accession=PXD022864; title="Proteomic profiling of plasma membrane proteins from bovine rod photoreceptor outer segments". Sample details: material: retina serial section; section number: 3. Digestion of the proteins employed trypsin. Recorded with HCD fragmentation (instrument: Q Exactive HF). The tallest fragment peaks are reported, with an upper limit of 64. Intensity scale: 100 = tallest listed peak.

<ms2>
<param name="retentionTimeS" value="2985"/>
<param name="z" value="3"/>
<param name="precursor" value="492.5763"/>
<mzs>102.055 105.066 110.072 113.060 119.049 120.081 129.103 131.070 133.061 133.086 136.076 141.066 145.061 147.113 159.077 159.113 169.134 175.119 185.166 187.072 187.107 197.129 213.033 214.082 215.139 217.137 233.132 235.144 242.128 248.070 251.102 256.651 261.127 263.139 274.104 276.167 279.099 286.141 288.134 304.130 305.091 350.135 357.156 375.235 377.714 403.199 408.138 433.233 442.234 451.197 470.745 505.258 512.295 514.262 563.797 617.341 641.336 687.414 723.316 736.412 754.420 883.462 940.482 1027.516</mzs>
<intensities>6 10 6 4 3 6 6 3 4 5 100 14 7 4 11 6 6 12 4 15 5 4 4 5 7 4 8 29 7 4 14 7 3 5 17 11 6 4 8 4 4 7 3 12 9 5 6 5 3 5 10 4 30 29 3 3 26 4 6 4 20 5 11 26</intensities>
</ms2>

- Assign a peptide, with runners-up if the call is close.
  {"ADYVSGELEHVTR": "very high, 99%"}

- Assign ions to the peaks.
  102.06 imm E
110.07 imm H
136.08 imm Y
145.06 internal-SG
159.08 a(2)
159.11 internal-VS-CO
175.12 y(1)
187.07 b(2)
187.11 internal-VS
235.14 internal-YV-CO
251.10 internal-DY-CO
256.65 y(4)++
263.14 internal-YV
274.10 internal-SGE
276.17 y(2)
279.10 internal-DY
350.14 b(3)
375.24 y(3)
377.71 y(6)++
433.23 y(7)-H2O++
442.23 y(7)++
470.75 y(8)++
505.26 y(9)-H2O++
512.30 y(4)
514.26 y(9)++
563.80 y(10)++
641.34 y(5)
736.41 y(6)-H2O
754.42 y(6)
883.46 y(7)
940.48 y(8)
1027.52 y(9)